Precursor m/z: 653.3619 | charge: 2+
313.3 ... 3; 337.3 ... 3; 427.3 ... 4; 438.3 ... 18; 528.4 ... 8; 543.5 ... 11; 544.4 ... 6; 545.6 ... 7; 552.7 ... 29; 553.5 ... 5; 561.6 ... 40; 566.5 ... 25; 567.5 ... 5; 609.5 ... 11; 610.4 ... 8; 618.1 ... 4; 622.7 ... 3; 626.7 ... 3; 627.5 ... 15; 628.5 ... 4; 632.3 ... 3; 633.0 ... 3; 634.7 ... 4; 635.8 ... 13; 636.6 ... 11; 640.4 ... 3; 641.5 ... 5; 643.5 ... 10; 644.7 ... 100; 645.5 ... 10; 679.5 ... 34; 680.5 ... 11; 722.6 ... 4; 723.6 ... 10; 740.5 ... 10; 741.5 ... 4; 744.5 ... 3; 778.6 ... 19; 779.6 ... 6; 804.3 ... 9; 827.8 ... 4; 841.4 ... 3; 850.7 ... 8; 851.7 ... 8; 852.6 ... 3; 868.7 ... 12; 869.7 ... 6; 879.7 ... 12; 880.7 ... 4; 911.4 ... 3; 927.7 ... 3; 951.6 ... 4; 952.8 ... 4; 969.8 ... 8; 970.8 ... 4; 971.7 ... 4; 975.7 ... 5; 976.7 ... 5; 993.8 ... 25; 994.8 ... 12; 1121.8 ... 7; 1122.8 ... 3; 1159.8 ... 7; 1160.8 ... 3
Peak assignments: 313.3 is b3, 337.3 is y2, 427.3 is b4, 438.3 is y3, 528.4 is b5, 561.6 is y9 2+, 566.5 is y4, 567.5 is y4 isotope, 609.5 is b6-H2O, 618.1 is y10 2+, 627.5 is b6, 628.5 is b6 isotope, 644.7 is parent-H2O 2+, 679.5 is y5, 680.5 is y5 isotope, 722.6 is b7-H2O, 723.6 is b7-NH3, 740.5 is b7, 741.5 is b7 isotope, 778.6 is y6, 779.6 is y6 isotope, 850.7 is b8-H2O, 851.7 is b8-NH3, 852.6 is b8-NH3 isotope, 868.7 is b8, 869.7 is b8 isotope, 879.7 is y7, 880.7 is y7 isotope, 951.6 is b9-H2O, 952.8 is b9-NH3, 969.8 is b9, 970.8 is b9 isotope, 975.7 is y8-H2O, 993.8 is y8, 994.8 is y8 isotope, 1121.8 is y9, 1122.8 is y9 isotope, 1159.8 is b10, 1160.8 is b10 isotope
Call: ALQNTVLQTW[Trp->Kynurenin]K
Certainty: 90%
Calculated monoisotopic mass: 1304.7089 Da | Precursor error: +0.3 ppm | Explained intensity: 73% | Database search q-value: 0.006 | Source protein: Fructose-bisphosphate aldolase (SELMODRAFT_227983, D8RHD1) | Protein positions: 332-342 | Order not shown by the fragments: none

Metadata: Taxon: Selaginella moellendorffii. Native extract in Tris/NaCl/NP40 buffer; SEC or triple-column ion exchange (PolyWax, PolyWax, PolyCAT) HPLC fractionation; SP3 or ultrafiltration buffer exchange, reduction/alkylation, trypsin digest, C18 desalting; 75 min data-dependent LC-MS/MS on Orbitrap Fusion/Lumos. Conditions of this sample: run type: fraction series; material: green tissue; extract: native protein extract, size exclusion chromatography; fraction: SEC fraction 12. Proteolytic enzyme: trypsin. Spectrometer: Orbitrap Fusion Lumos. Fragments were measured at unit resolution, so match them within 0.5 m/z.